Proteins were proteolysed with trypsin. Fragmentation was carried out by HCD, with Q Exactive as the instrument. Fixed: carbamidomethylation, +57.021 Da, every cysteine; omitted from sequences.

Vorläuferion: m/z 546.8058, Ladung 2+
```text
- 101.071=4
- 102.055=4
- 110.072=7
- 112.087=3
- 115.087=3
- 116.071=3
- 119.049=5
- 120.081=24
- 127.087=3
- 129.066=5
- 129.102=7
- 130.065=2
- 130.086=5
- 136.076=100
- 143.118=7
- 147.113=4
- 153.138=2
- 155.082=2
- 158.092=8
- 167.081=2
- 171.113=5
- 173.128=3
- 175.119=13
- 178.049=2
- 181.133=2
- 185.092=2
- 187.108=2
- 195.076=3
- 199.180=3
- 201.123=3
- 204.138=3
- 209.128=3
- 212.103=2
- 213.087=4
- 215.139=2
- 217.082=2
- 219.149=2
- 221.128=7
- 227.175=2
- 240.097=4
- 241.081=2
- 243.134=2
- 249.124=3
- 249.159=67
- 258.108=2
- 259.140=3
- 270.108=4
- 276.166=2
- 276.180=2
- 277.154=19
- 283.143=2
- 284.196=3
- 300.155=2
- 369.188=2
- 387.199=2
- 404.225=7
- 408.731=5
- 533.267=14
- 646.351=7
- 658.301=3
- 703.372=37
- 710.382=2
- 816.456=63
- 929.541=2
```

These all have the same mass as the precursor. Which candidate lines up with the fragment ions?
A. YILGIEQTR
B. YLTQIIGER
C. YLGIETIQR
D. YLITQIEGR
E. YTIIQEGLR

The answer is A. Matches among the b and y ions: 10 for A, 5 for B, 6 for C, 6 for D and 2 for E.

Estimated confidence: almost certain
Annotation: y1 (175.119); y2 (276.166); y3 (404.225); y4 (533.267); y5 (646.351); y6 (703.372); y7 (816.456); y7(2+) (408.731); y8 (929.541); b2 (277.154); y1-NH3 (158.092); y3-NH3 (387.199); a2 (249.159); internal LG-CO (143.118); internal LG (171.113); internal IL-CO (199.180); internal IE-CO (215.139); internal IL (227.175); internal EQ-H2O (240.097); internal IE (243.134); internal EQ (258.108); internal ILG (284.196); internal GIE (300.155); imm(Q) (101.071); imm(E) (102.055); imm(R-NH3) (112.087); imm(Y) (136.076)